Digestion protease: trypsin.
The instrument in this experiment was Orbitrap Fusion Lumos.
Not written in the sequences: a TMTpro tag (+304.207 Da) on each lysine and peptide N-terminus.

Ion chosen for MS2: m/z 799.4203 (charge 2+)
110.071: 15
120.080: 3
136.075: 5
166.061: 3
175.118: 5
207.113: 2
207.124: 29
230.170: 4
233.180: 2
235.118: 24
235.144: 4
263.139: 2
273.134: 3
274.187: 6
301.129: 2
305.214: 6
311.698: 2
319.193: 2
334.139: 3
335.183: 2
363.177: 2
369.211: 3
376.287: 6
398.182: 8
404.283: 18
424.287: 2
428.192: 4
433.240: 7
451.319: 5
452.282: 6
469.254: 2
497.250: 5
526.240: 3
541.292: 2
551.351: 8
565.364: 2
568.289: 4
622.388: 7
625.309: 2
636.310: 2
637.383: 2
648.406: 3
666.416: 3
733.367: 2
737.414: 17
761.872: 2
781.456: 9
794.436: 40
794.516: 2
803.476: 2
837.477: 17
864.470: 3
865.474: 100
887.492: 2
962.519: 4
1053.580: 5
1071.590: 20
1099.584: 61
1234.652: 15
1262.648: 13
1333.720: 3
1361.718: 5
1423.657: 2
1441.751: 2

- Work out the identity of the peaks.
  - 865.474: b6
- 1099.584: b8
- 794.436: b5
- 207.124: internal PH-CO
- 235.118: internal PH
- 1071.590: a8
- 404.283: b1
- 737.414: b4
- 837.477: a6
- 1234.652: a9
- 110.071: immonium H
- 1262.648: b9
- 398.182: internal PHY
- 551.351: b2
- 622.388: b3
- 305.214: whole tag
- 376.287: a1
- 136.075: immonium Y
- 497.250: internal PHYV
- 1361.718: b10
- 235.144: internal YV-CO
- 962.519: b7
- 568.289: internal PHYVA
- 120.080: immonium F
- 334.139: internal FAD
- 1333.720: a10
- 273.134: internal HY-CO
- 363.177: internal GAPH
- 541.292: b8-H2O(2+)
- 733.367: y6
- 636.310: y5
- 263.139: internal YV
- 301.129: internal HY

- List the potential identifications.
  VFADGAPHYVAF, 99%

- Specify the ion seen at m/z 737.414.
  The peak at m/z 737.414 comes from b4, that is, the first 4 residues (VFAD), charge 1+.

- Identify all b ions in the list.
  b1, b2, b3, b4, b5, b6, b7, b8, b9 and b10.

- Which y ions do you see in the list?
  y5 and y6.

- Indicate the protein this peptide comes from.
  Laminin subunit alpha-5 (Lama5, Q61001), residues 3199 to 3210 (not unique: other genes encoding it, 2).